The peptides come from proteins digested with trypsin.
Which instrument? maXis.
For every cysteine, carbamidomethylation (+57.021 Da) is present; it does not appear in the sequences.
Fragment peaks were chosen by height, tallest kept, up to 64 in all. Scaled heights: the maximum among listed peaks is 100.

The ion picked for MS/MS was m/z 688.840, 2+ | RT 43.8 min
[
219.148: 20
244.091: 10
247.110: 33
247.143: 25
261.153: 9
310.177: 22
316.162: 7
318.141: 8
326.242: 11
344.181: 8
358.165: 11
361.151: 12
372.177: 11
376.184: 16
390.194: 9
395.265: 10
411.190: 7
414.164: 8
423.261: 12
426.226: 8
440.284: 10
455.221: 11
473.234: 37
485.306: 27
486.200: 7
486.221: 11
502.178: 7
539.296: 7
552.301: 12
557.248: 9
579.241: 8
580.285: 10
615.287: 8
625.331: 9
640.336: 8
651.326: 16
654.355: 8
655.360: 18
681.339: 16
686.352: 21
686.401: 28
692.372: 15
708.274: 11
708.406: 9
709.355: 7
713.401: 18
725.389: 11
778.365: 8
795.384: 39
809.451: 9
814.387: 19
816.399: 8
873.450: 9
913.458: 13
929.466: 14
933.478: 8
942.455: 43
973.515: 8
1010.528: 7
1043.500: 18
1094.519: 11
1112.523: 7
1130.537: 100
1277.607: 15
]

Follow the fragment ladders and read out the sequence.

From precursor m/z 688.840 and charge 2+, the neutral mass comes to 1375.665 Da.

The y ions, taken from the C-terminus, build up from water plus a proton (19.018):
y2 310.177: +291.159 = a gap that could be K + Y
y3 423.261: +113.084 = L/I
y4 552.301: +129.040 = E
y5 681.339: +129.038 = E
y6 795.384: +114.045 = N
y7 942.455: +147.071 = F
y8 1043.500: +101.045 = T
y9 1130.537: +87.037 = S
y10 1277.607: +147.070 = F
Step from the last y ion to MH+: 99.07 = V

That gives VFSTFNEEL[291.159 Da]; these steps do not settle the rest. I and L are not distinguished.

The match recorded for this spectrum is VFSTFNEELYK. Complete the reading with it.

291.159: YK, 291.158 by calculation
Total: 1375.666 Da calculated, 1375.665 Da from the precursor.

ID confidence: 99%
Ion assignments:
m/z 219.148: a2
m/z 247.143: b2
m/z 310.177: y2
m/z 316.162: b3-H2O
m/z 372.177: int EEL
m/z 423.261: y3
m/z 486.221: int NEEL
m/z 552.301: y4
m/z 557.248: y9-NH3^2
m/z 681.339: y5
m/z 778.365: y6-NH3
m/z 795.384: y6
m/z 942.455: y7
m/z 1043.500: y8
m/z 1112.523: y9-H2O
m/z 1130.537: y9
m/z 1277.607: y10